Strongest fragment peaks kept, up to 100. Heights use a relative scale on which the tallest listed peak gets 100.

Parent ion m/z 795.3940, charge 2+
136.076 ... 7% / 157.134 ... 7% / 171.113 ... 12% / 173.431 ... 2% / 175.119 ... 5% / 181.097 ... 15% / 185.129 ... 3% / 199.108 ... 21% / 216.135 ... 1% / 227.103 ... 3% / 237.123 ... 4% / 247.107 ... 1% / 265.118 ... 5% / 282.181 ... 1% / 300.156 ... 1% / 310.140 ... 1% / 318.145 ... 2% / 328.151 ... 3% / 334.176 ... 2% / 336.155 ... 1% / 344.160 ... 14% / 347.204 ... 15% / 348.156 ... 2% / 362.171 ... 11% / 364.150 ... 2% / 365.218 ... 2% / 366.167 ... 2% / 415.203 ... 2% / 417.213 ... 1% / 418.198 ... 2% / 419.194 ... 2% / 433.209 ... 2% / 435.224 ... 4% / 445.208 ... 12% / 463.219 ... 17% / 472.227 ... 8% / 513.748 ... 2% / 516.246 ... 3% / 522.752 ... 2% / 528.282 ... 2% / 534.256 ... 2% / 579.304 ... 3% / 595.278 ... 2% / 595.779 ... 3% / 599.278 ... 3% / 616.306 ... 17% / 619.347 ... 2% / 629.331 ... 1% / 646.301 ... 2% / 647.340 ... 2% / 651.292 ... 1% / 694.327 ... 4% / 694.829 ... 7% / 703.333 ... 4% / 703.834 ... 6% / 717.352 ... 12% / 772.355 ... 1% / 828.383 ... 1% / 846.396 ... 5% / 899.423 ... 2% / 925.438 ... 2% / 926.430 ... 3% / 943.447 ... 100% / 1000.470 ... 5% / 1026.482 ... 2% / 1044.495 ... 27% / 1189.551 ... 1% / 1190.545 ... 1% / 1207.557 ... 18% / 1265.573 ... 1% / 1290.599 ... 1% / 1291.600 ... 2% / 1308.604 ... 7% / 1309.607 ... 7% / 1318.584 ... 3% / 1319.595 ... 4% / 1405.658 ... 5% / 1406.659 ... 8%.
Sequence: ALPTYTPETPGDATR (confidence 0.99)
Formula: C69H108N18O25
Bonds covered: 10 of 14
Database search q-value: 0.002
Protein match: transketolase (BVRB_3g055740, A0A0J8FJ23)
Position in protein: 418-432
Protein's organism: Beta vulgaris
Observed mass: 1588.773 Da
Peak assignments: 943.45 (y9+) | 1044.50 (y10+) | 199.11 (internal PT) | 1207.56 (y11+) | 616.31 (y6+) | 463.22 (y9-H2O++) | 347.20 (y3+) | 181.10 (internal PT-H2O) | 344.16 (internal PTY-H2O) | 171.11 (internal PT-CO) | 717.35 (y7+) | 445.21 (y4-NH3+) | 362.17 (internal PTY) | 472.23 (y9++) | 1309.61 (y12+ 13C) | 136.08 (Imm-Y) | 157.13 (a2+) | 1308.60 (y12+) | 694.83 (y13-H2O++ 13C) | 703.83 (y13++ 13C) | 846.40 (y8+) | 265.12 (internal TY) | 175.12 (y1+) | 1405.66 (y13+) | 703.33 (y13++) | 237.12 (internal TY-CO) | 694.33 (y13-H2O++) | 328.15 (internal TPE) | 185.13 (b2+) | 599.28 (y6-NH3+) | 227.10 (internal PE) | 522.75 (y10++) | 365.22 (b4-H2O+) | 925.44 (y9-H2O+) | 366.17 (internal TYT) | 619.35 (a6+) | 348.16 (internal TYT-H2O) | 595.28 (y11-H2O++) | 647.34 (b6+) | 528.28 (b5-H2O+) | 1026.48 (y10-H2O+) | 1291.60 (y12-H2O+ 13C) | 513.75 (y10-H2O++) | 282.18 (b3+) | 1190.55 (y11-H2O+ 13C) | 1290.60 (y12-H2O+) | 828.38 (y8-H2O+) | 247.11 (internal TY-H2O) | 629.33 (b6-H2O+) | 310.14 (internal TPE-H2O) | 1189.55 (y11-H2O+)

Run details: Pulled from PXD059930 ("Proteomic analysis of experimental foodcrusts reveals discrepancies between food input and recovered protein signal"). Digested with trypsin. For these measurements the instrument was Orbitrap Fusion and fragmentation was done by HCD.